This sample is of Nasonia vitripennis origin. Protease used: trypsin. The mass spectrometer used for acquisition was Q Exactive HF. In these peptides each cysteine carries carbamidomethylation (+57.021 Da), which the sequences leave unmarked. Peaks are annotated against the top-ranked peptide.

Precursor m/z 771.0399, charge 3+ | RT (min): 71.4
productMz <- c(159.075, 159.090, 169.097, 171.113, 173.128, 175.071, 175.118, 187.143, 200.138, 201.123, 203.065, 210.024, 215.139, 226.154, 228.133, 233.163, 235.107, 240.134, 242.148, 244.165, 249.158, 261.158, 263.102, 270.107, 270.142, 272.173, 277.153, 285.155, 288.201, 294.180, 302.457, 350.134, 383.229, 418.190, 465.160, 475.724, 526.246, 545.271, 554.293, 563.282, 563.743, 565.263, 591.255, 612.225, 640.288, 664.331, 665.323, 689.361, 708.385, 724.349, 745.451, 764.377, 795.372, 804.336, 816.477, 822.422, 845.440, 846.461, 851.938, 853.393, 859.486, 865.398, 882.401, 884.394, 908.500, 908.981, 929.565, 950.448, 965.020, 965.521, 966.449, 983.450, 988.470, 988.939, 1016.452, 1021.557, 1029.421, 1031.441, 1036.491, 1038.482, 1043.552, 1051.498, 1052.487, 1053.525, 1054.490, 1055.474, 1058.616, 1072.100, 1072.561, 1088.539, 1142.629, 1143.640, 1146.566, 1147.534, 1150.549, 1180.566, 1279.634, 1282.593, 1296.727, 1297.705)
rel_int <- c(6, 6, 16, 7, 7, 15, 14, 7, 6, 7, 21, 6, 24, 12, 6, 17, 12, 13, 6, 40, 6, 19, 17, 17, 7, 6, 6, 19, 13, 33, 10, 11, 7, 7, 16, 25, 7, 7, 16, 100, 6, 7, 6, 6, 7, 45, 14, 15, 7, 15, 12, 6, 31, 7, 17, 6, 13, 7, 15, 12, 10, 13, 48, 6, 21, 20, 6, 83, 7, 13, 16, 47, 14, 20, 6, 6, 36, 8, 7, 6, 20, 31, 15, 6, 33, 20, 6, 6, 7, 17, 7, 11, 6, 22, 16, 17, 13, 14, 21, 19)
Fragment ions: 724.349 y6 | 853.393 y7 +E | 950.448 y8 +P | 475.724 y8++ | 1051.498 y9 +T | 526.246 y9++ | 664.331 y11++ +YL | 201.123 b2 +VT | 1147.534 b9 | 418.190 y7-H2O++ | 1146.566 y10-H2O | 983.450 y16-NH3++ | 865.398 b7-H2O | 966.449 b8-H2O | 565.263 b9-H2O++ | 173.128 a2
Top hit: VTKDEYFTYLTPEGELYDK
Assignment confidence: highly likely
Could also be: none
Molecular formula: C107H155N21O36
Calculated mass: 2310.0944 Da
Error: +1.5 ppm
Bonds covered: 7 of 18
Protein match: DAD domain-containing protein (A0A7M7M662)
Species: Nasonia vitripennis
Another precursor seems to contribute: SDFDFSSKDPMATSMTPGDFK (3+, m/z 771.00): 203.065 b2 | 294.180 y2 | 350.134 b3 | 465.160 b4 | 563.282 y5 | 612.225 b5 | 795.372 y7 | 882.401 y8 | 1029.421 b9 | 1054.490 y10